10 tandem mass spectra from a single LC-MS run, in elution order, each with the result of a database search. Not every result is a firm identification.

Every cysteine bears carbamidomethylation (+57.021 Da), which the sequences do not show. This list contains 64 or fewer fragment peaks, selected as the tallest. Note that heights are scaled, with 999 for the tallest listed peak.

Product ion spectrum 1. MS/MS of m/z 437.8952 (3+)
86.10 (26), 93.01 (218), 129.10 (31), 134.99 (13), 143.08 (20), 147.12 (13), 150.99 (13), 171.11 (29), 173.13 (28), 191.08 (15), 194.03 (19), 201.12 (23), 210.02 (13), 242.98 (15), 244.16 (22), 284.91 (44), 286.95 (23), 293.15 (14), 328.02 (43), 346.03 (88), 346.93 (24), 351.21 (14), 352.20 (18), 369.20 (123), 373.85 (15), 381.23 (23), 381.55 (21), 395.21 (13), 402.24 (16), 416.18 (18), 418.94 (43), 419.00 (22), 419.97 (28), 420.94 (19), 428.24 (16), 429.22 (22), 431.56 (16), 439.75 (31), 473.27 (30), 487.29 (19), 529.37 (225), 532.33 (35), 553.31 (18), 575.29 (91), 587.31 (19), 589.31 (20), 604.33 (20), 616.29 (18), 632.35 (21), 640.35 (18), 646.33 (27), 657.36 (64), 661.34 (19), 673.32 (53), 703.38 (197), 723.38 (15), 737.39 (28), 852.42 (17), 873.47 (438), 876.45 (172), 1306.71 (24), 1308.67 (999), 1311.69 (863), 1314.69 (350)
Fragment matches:
86.10	imm. L/I
191.08	a2+
369.20	y6++
553.31	y4+
575.29	b5+
640.35	y5+
737.39	y6+
852.42	y7+
Putative peptide: SMLKDPSSKYR (confidence 90%)
Intensity explained: 7% | Protein's organism: Pseudomonas fluorescens | Observed mass: 1310.664 Da

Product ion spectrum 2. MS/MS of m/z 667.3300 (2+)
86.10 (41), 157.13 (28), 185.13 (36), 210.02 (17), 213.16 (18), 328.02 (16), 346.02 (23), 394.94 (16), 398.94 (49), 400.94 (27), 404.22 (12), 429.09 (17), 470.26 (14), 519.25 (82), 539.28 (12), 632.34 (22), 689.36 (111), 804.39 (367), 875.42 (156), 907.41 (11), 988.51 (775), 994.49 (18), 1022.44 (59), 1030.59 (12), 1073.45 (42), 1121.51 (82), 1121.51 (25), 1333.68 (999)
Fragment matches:
86.10	imm. L/I
213.16	b2+
539.28	y5+
907.41	y8+
1022.44	y9+
1121.51	y10+
Putative peptide: IVVDCAHGATYK (confidence 65%); alternatively LVVDCAHGATYK (confidence 25%)
The I/L forms fit the peaks equally well.
Observed mass: 1332.645 Da

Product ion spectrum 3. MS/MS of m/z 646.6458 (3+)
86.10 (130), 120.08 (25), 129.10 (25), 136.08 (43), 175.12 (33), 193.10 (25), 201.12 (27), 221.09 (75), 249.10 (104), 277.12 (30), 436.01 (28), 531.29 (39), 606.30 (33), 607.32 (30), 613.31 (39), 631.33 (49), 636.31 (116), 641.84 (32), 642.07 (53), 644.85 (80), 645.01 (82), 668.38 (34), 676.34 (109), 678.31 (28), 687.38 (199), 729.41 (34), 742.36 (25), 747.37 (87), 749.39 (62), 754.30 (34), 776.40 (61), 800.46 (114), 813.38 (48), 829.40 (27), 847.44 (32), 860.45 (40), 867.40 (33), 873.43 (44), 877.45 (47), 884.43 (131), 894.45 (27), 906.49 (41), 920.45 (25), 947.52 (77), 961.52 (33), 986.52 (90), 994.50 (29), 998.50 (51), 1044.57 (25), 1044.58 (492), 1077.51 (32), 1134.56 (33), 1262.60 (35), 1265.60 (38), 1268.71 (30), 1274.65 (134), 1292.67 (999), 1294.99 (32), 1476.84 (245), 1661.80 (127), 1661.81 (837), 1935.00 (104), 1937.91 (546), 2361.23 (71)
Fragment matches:
86.10	imm. L/I
120.08	imm. F
175.12	y1+
277.12	b2+
613.31	y5+
742.36	y6+
813.38	y7+
867.40	y8-NH3+
884.43	y8+
1134.56	y10+
1265.60	y11+
1661.81	y15+
1937.91	precursor+
Putative peptide: FEPDAIMHLAAESHVDR (confidence 99%)
Intensity explained: 30% | Observed mass: 1936.916 Da

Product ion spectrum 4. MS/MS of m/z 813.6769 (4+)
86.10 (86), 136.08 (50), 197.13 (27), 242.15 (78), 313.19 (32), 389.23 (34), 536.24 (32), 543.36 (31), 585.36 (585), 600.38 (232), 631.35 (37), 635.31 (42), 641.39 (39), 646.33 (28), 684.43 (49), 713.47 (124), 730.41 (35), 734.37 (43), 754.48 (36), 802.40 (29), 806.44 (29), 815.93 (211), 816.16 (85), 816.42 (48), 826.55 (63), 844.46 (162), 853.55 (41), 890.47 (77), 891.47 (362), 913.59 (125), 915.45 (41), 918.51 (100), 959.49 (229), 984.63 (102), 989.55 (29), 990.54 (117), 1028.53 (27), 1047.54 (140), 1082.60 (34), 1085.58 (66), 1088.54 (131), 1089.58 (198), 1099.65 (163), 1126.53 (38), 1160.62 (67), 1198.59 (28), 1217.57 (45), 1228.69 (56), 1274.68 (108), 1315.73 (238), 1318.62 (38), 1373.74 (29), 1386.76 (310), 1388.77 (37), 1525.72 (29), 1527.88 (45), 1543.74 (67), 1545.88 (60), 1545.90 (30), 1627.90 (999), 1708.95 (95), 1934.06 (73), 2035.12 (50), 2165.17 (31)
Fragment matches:
86.10	imm. L/I
136.08	imm. Y
389.23	y3+
585.36	y5+
641.39	b6+
684.43	y6+
754.48	b7+
844.46	y7+
853.55	b8+
959.49	y8+
1082.60	b20++
1088.54	y9+
1217.57	y10+
1318.62	y11+
1525.72	y14-H2O+
1527.88	b14-H2O+
1543.74	y14+
1545.88	b14+
1708.95	b15+
1934.06	b18+
2035.12	b19+
Putative peptide: VLKKGDIVIYESTVYPGATEEDCVPVLEK (confidence 45%); alternatively VLKKGDLVIYESTVYPGATEEDCVPVLEK (confidence 45%)
The I/L forms fit the peaks equally well.
Observed mass: 3250.678 Da
Another precursor seems to contribute: SGYDIVVPSNNFLAK, 2+, precursor 812.42. Ions: b6+ 635.31, b7+ 734.37, y8+ 890.47, y9+ 989.55

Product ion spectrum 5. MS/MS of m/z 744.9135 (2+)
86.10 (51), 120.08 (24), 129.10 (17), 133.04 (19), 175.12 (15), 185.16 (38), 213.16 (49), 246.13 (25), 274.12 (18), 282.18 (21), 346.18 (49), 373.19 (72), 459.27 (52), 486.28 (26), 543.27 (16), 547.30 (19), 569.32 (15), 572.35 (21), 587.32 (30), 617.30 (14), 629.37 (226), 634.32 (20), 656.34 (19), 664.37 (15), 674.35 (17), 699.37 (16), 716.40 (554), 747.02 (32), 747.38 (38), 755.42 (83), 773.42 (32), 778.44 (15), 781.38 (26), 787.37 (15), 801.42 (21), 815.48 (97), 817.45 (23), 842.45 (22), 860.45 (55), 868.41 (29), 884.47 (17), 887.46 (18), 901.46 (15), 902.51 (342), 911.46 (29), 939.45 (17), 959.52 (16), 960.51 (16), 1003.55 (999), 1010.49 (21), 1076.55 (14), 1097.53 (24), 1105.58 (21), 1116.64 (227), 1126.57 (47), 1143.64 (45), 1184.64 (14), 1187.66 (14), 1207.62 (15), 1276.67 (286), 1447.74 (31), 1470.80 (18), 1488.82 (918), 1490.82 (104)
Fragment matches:
86.10	imm. L/I
133.04	imm. C(cam)
175.12	y1+
185.16	a2+
213.16	b2+
274.12	int(CI)
346.18	y3+
373.19	b3+
459.27	y4+
486.28	b4+
569.32	b5-H2O+
572.35	y5+
587.32	b5+
629.37	y6+
656.34	b6-H2O+
674.35	b6+
699.37	y7-NH3+
716.40	y7+
755.42	b7-H2O+
773.42	b7+
815.48	y8+
842.45	b8-H2O+
860.45	b8+
902.51	y9+
1003.55	y10+
1116.64	y11+
1143.64	b11+
1276.67	y12+
1488.82	precursor+
Putative peptide: IVCITSVSGLIGNR (confidence 99%)
Intensity explained: 84% | Observed mass: 1487.812 Da

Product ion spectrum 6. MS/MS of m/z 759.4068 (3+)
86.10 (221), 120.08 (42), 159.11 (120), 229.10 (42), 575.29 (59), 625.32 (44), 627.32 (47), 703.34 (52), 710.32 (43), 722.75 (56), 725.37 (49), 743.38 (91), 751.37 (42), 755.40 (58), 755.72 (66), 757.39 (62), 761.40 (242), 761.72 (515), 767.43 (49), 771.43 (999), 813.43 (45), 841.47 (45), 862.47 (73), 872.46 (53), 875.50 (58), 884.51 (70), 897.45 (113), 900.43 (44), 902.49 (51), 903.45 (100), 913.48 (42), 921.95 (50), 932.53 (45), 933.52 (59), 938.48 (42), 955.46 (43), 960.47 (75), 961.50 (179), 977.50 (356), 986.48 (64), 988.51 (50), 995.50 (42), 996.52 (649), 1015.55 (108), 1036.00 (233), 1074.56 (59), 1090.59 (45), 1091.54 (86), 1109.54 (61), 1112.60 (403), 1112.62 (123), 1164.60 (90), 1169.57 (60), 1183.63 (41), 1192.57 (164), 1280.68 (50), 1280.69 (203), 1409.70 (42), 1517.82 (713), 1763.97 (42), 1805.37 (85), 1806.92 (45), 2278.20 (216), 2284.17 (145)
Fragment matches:
86.10	imm. L/I
575.29	y5+
625.32	int(PVDEAI)
725.37	b7-H2O+
743.38	b7+
767.43	y15++
771.43	y7+
884.51	y8+
897.45	b9+
903.45	y18-NH3++
996.52	b10+
1015.55	y9+
1112.60	y10+
1164.60	b12+
1183.63	y11+
1280.69	y12+
Putative peptide: EKVPMSAPGVPAPMIPVDEAIK (confidence 90%)
Intensity explained: 40% | Protein's organism: Pseudomonas fluorescens | Observed mass: 2275.199 Da

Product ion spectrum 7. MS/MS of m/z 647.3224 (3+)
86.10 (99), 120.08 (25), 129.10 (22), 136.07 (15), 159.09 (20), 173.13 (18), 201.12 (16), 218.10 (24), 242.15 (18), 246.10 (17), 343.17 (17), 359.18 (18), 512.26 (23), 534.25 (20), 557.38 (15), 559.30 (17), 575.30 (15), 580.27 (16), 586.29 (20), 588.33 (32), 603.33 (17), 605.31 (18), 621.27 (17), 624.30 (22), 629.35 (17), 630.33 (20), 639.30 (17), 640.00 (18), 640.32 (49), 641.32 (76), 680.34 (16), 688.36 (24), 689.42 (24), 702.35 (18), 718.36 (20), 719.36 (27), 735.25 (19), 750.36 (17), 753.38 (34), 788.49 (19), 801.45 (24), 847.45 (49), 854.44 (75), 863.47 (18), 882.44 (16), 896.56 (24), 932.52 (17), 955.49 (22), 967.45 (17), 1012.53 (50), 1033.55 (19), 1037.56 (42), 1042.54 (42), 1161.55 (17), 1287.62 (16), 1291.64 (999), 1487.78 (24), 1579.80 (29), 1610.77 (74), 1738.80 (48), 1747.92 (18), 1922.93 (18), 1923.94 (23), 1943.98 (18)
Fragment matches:
86.10	imm. L/I
129.10	y1-H2O+
218.10	a2+
246.10	b2+
359.18	b3+
512.26	y4+
640.32	y5+
641.32	precursor-H2O+++
718.36	y13-H2O++
753.38	y6+
854.44	y7+
955.49	y8+
967.45	b9-H2O+
1012.53	y9+
Putative peptide: NMIQVDLNGTTLQYAMK (confidence 90%)
Intensity explained: 21% | Protein's organism: Pseudomonas fluorescens | Observed mass: 1938.945 Da

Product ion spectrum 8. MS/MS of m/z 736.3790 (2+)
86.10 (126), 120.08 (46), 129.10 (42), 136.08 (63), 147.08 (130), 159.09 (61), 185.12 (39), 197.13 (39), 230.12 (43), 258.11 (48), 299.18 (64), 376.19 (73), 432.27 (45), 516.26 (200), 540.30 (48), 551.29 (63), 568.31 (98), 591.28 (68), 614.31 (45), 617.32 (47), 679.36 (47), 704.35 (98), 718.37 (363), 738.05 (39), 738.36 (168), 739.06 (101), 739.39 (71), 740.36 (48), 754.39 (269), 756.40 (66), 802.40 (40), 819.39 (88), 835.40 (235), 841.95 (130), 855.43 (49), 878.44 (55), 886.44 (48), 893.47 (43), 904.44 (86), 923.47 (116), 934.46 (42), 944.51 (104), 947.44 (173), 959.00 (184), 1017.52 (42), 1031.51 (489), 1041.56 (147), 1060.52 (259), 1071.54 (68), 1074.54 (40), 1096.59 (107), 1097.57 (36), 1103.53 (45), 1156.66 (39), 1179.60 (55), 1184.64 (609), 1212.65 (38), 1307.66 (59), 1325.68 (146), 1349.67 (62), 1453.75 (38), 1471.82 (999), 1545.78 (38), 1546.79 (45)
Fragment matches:
86.10	imm. L/I
147.08	y1+
159.09	imm. W
258.11	y2-NH3+
376.19	y3+
568.31	b7+
617.32	y5+
718.37	y6+
754.39	b8+
855.43	b9+
886.44	y7-H2O+
904.44	y7+
1017.52	y8+
1071.54	y9-NH3+
1096.59	b11+
1179.60	b12-H2O+
1307.66	b13-H2O+
1325.68	b13+
Putative peptide: SAGAPALWTQLTQQ (confidence 90%)
Intensity explained: 25% | Observed mass: 1470.743 Da

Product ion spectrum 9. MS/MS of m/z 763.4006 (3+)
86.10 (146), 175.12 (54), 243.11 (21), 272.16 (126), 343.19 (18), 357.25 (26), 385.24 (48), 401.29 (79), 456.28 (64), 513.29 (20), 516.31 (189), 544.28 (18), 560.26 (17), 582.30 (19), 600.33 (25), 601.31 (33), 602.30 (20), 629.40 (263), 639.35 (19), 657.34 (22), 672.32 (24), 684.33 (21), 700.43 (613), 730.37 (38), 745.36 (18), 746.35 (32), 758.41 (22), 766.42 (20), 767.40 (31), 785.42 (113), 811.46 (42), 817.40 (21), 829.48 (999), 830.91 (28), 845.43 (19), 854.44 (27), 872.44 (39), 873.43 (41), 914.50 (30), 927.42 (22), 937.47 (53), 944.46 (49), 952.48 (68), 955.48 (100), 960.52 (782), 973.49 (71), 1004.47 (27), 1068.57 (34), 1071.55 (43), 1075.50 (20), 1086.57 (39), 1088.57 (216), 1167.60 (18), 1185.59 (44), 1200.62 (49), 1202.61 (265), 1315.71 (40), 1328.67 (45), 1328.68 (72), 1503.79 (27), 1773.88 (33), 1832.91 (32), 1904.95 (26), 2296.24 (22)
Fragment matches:
86.10	imm. L/I
175.12	y1+
272.16	b3+
357.25	a4+
385.24	b4+
401.29	y3+
456.28	b5+
516.31	y4+
600.33	b7+
629.40	y5+
639.35	b8-H2O+
700.43	y6+
767.40	b10-H2O+
785.42	b10+
811.46	y7-H2O+
829.48	y7+
854.44	b11-H2O+
872.44	b11+
952.48	y19++
955.48	b12-H2O+
960.52	y8+
973.49	b12+
1068.57	b13-H2O+
1071.55	y9-NH3+
1086.57	b13+
1088.57	y9+
1185.59	y10-NH3+
1200.62	b14+
1202.61	y10+
1315.71	y11+
1328.68	b15+
1503.79	y13+
1832.91	y18+
Putative peptide: TGLIAGSGGASTLNQMEALDILR (confidence 99%)
Intensity explained: 85% | Observed mass: 2287.180 Da

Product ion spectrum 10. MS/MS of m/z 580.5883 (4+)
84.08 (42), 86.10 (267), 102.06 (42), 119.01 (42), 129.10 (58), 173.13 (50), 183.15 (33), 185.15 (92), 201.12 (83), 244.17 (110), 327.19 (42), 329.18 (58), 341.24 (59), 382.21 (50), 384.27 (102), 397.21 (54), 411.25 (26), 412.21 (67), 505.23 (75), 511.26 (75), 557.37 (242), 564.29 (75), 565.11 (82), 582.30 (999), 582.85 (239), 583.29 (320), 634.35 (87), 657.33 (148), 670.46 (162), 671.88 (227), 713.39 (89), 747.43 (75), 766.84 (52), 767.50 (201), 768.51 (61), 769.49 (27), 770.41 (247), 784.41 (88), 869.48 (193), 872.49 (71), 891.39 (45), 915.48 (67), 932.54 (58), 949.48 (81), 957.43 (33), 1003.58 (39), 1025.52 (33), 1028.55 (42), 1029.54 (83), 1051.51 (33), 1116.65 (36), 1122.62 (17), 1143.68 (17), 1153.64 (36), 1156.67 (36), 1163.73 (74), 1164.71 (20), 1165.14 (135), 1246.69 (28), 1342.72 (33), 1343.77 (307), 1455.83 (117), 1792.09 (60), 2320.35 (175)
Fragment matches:
84.08	imm. K-NH3
86.10	imm. L/I
129.10	y1-H2O+
173.13	a2+
201.12	b2+
244.17	y2+
329.18	b3+
382.21	b4-H2O+
397.21	int(PVEA)
511.26	b5-H2O+
557.37	y5+
670.46	y6+
713.39	b7+
767.50	y7+
784.41	b8+
1028.55	b10+
1116.65	y21++
Putative peptide: SLQAELAAMLKPVEAPLVITPK (confidence 90%)
Intensity explained: 25% | Protein's organism: Pseudomonas fluorescens | Observed mass: 2318.324 Da

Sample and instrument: In terms of species, the sample is from Pseudomonas fluorescens. Conditions of this sample: material: cells; medium: BHI broth; time: 24 h growth; extract: whole-cell lysate, tryptic digest. Protease used: trypsin. Tandem mass spectra were obtained on TripleTOF 6600.